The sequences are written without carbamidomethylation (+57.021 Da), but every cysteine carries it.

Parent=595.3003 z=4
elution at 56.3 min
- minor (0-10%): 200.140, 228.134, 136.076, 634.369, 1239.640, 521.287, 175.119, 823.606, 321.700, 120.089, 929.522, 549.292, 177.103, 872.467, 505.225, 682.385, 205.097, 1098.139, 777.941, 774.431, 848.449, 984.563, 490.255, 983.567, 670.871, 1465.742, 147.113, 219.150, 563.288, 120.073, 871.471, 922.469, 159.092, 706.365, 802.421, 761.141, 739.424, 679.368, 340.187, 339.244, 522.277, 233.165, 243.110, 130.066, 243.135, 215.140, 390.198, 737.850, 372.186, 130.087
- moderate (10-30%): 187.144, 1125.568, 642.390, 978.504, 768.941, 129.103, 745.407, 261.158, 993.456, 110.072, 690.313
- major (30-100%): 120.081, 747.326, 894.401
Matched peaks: 147.113 is y1 +K; 261.158 is y2 +N; 390.198 is y3 +E; 505.225 is y4 +D; 690.313 is y6 +GQ; 747.326 is y7 +G; 894.401 is y8 +F; 993.456 is y9 +V; 228.134 is b2 +IN; 521.287 is b5 +HGV; 634.369 is b6 +L; 978.504 is b10; 1125.568 is b11 +F; 563.288 is b11^2; 129.103 is y1-H2O; 130.087 is y1-NH3; 372.186 is y3-H2O; 774.431 is b8-H2O; 200.140 is a2; 177.103 is int. GF-CO; 205.097 is int. GF; 243.110 is int. GGQ; 110.072 is immonium H; 120.081 is immonium F
Potential peptides:
1. INHGVLSAEGFLFVFGGQDENK: very high
PTMs: none
Formula: C108H160N28O33
Calculated monoisotopic mass: 2377.1703 Da
Mass error: +0.8 ppm
Share of listed intensity explained: 62%
Backbone bonds with an ion: 13 of 21
Source protein: Gigaxonin (GAN, Q9H2C0)
Location: 317-338
Precursor neutral mass: 2377.172 Da
Stretches of unproven order: I1-N2, H3-V5, S7-G10, L12-F13, G17-Q18

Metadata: Biological source: Homo sapiens. The proteins had been digested by trypsin. Precursors were fragmented using HCD.